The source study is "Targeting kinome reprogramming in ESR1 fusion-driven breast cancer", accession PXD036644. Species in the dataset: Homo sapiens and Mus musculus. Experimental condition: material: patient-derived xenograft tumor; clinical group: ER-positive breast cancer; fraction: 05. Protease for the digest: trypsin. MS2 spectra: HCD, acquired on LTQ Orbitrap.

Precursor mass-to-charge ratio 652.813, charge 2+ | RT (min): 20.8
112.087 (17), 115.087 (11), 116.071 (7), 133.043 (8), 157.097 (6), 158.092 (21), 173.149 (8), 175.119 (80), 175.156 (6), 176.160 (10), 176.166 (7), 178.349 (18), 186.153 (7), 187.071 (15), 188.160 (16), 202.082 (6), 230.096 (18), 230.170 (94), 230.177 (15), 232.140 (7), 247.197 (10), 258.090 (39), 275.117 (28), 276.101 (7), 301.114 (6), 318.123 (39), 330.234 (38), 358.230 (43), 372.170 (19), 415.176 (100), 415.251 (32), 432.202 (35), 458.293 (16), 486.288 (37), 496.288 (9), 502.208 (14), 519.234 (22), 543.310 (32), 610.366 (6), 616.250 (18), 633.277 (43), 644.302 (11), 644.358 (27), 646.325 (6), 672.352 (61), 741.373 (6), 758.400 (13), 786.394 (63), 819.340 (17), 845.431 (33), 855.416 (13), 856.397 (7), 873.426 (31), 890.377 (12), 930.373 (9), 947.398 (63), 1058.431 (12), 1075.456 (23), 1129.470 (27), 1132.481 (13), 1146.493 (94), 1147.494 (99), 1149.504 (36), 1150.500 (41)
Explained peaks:
m/z 175.12: y1 +R
m/z 432.20: y3 +PC[Carbamidomethyl]
m/z 519.23: y4 +S
m/z 633.28: y5 +N
m/z 819.34: y7 +GE
m/z 890.38: y8 +A
m/z 947.40: y9 +G
m/z 358.23: b1 +[TMT6plex]-Q
m/z 415.25: b2 +G
m/z 486.29: b3 +A
m/z 543.31: b4 +G
m/z 672.35: b5 +E
m/z 786.39: b6 +N
m/z 873.43: b7 +S
m/z 158.09: y1-NH3
m/z 318.12: y2-NH3
m/z 415.18: y3-NH3
m/z 502.21: y4-NH3
m/z 616.25: y5-NH3
m/z 930.37: y9-NH3
m/z 855.42: b7-H2O
m/z 856.40: b7-NH3
m/z 330.23: a1
m/z 458.29: a3
m/z 644.36: a5
m/z 758.40: a6
m/z 845.43: a7
m/z 644.30: parent-NH3^2
m/z 187.07: int. GE
m/z 202.08: int. NS
m/z 230.10: int. PC[Carbamidomethyl]-CO
m/z 258.09: int. PC[Carbamidomethyl]
m/z 301.11: int. GEN
m/z 112.09: immonium R-NH3
m/z 133.04: immonium C(cam)
m/z 230.17: whole tag
Possible peptides:
  [TMT6plex]-QGAGENSPC[Carbamidomethyl]R (0.99)
Elemental formula: C48[13C]4H86N17[15N]O19S; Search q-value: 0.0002; Source protein: FAT atypical cadherin 1 (Fat1, A0A1L1SQU7); Location: 4561-4570; Measured neutral mass: 1303.611 Da